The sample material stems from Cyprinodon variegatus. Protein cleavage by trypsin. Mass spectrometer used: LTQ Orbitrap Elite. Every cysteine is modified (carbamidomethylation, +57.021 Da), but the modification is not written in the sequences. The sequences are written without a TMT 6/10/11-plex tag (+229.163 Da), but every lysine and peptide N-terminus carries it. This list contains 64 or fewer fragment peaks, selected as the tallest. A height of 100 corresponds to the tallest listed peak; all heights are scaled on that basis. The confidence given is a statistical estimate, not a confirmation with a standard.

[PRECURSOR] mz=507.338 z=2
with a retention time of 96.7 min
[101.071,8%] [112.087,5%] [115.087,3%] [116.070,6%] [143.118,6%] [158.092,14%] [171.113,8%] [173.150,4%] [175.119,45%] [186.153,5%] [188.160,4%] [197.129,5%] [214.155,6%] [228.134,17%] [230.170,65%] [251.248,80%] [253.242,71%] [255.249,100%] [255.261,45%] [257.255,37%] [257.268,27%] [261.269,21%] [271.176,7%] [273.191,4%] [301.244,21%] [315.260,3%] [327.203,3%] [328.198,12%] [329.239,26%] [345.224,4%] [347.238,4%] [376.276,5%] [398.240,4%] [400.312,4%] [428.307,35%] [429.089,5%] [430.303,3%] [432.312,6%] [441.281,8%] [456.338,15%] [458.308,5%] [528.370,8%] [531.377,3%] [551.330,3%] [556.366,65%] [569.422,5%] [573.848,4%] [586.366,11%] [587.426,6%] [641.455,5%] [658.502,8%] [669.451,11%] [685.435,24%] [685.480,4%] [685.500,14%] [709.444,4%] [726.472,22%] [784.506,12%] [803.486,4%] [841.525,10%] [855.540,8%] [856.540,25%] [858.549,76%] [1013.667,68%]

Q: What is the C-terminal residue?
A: Arginine, i.e. R.

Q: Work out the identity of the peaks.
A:
175.119 y1
345.224 y3
458.308 y4
586.366 y5
685.435 y6
329.239 b1
428.307 b2
556.366 b3
669.451 b4
726.472 b5
158.092 y1-NH3
271.176 y2-NH3
328.198 y3-NH3
441.281 y4-NH3
709.444 b5-NH3
301.244 a1
400.312 a2
528.370 a3
641.455 a4
1013.667 precursor
398.240 int VQIG
101.071 Imm-Q
112.087 Imm-R-NH3
230.170 whole tag

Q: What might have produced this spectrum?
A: VVQIGLR
Match probability: 99%

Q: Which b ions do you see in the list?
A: b1, b2, b3, b4 and b5.

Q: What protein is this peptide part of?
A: Agmatinase (putative) (A0A3Q2D0F0), residues 226 to 232.